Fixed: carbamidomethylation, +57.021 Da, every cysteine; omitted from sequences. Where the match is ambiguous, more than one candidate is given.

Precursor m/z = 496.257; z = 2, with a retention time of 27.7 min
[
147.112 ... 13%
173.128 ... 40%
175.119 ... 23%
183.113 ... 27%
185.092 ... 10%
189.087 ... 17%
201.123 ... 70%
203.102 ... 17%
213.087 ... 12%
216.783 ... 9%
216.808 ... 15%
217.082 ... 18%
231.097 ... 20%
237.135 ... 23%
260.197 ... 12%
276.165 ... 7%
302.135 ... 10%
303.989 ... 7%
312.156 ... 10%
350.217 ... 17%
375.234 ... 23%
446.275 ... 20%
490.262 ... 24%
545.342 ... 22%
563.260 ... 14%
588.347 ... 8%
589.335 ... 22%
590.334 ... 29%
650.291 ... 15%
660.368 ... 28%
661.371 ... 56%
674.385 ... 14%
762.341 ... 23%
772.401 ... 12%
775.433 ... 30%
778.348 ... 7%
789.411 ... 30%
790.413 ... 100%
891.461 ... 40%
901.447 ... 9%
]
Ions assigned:
- 147.112: y1
- 545.342: y4
- 674.385: y5
- 775.433: y6
- 217.082: b2
- 189.087: a2
Candidate peptides: {"ESTEELRK": "90%"}
Chemical formula: C40H70N12O17 | Source protein: Coiled-coil domain containing 146 (CCDC146, A0A3Q1MCL2) | Position in protein: 181-188 | Precursor neutral mass: 990.499 Da
Probable second peptide in the scan: VTEAVDVTR/2 at m/z 495.27, with y1 175.119, b2 201.123, y2 276.165, y3 375.234, y4 490.262, y5 589.335, y6 660.368, y7 789.411

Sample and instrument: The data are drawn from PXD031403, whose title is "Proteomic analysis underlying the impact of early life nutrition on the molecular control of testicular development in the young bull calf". The biological source of the sample is Bos taurus. Conditions of this sample: material: testes parenchyma. The enzyme used for digestion was trypsin. The peptide ions were fragmented by HCD; the mass spectrometer was Q Exactive.